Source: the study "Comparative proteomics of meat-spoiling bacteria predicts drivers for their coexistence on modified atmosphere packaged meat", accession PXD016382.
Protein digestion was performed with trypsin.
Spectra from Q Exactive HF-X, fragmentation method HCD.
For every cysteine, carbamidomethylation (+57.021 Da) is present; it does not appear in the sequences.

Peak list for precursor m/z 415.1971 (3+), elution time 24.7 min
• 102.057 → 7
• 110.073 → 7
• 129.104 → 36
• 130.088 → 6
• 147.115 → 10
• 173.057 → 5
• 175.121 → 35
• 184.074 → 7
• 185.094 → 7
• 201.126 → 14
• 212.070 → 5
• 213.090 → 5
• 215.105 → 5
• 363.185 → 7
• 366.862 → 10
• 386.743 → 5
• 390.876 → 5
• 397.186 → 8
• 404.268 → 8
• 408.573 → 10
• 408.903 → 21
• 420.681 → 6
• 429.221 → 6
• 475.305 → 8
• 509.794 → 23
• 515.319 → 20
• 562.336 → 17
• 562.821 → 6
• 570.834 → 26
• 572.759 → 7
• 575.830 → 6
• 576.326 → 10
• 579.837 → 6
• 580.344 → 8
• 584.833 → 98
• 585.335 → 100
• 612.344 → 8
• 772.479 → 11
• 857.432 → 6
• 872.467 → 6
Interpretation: VDGDGGMSSYKK 0.90
PTMs: none; Chemical formula: C51H82N14O20S; Monoisotopic mass: 1242.5551 Da; Precursor mass error: +11.6 ppm; Backbone bonds with an ion: 5 of 11; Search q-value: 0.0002; Species: Carnobacterium maltaromaticum
Peak annotations:
• 102.057 → 7 (n/a)
• 110.073 → 7 (n/a)
• 129.104 → 36 (y1-H2O)
• 130.088 → 6 (y1-NH3)
• 147.115 → 10 (y1)
• 173.057 → 5 (n/a)
• 175.121 → 35 (n/a)
• 184.074 → 7 (n/a)
• 185.094 → 7 (n/a)
• 201.126 → 14 (n/a)
• 212.070 → 5 (n/a)
• 213.090 → 5 (n/a)
• 215.105 → 5 (b2)
• 363.185 → 7 (n/a)
• 366.862 → 10 (n/a)
• 386.743 → 5 (n/a)
• 390.876 → 5 (n/a)
• 397.186 → 8 (n/a)
• 404.268 → 8 (n/a)
• 408.573 → 10 (n/a)
• 408.903 → 21 (n/a)
• 420.681 → 6 (n/a)
• 429.221 → 6 (y8++)
• 475.305 → 8 (n/a)
• 509.794 → 23 (n/a)
• 515.319 → 20 (n/a)
• 562.336 → 17 (n/a)
• 562.821 → 6 (n/a)
• 570.834 → 26 (n/a)
• 572.759 → 7 (y11++)
• 575.830 → 6 (n/a)
• 576.326 → 10 (n/a)
• 579.837 → 6 (n/a)
• 580.344 → 8 (n/a)
• 584.833 → 98 (n/a)
• 585.335 → 100 (n/a)
• 612.344 → 8 (y5)
• 772.479 → 11 (n/a)
• 857.432 → 6 (y8)
• 872.467 → 6 (n/a)